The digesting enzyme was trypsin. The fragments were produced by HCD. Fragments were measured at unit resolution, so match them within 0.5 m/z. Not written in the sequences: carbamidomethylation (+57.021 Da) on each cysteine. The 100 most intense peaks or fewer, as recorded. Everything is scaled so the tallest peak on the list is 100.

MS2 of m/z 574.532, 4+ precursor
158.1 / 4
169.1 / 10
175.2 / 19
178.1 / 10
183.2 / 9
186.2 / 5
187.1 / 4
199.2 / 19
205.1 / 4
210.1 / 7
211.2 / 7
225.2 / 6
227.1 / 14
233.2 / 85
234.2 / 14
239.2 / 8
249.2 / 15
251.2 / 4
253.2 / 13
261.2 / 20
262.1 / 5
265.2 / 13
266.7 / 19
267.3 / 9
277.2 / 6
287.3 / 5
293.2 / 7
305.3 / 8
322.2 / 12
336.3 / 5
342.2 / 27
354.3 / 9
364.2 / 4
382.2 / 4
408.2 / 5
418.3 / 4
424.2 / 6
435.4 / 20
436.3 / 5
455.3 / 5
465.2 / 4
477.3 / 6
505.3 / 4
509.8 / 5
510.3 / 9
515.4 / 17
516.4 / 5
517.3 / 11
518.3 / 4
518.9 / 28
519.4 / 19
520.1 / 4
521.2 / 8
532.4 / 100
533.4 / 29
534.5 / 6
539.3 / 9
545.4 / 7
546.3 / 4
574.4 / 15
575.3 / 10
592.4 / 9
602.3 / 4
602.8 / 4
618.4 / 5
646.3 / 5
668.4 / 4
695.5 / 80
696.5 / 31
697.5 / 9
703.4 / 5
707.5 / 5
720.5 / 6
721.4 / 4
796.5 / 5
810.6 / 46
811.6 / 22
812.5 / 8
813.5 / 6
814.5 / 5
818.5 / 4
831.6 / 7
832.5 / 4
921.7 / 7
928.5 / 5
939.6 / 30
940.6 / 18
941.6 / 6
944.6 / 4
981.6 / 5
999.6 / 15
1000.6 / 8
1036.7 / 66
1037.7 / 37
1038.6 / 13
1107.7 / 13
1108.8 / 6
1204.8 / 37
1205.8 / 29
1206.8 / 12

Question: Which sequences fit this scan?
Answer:
1) FLYEDHTGKPAPEDYPLFR: almost certain

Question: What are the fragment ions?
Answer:
ion	m/z
y4	532.4
a2	233.2
y5	695.5
y8	1036.7
y6	810.6
y8 iso1	1037.7
y10	1204.8
y5 iso1	696.5
y7	939.6
y10 iso1	1205.8
y4 iso1	533.4
y8++	518.9
y6 iso1	811.6
y3	435.4
b2	261.2
y1	175.2
y4++	266.7
y7 iso1	940.6
y4-NH3	515.4
y9	1107.7
y2	322.2
y2-NH3	305.3
y7-H2O	921.7
y9 iso1	1108.8
y4-NH3 iso1	516.4
y3 iso1	436.3
b5	668.4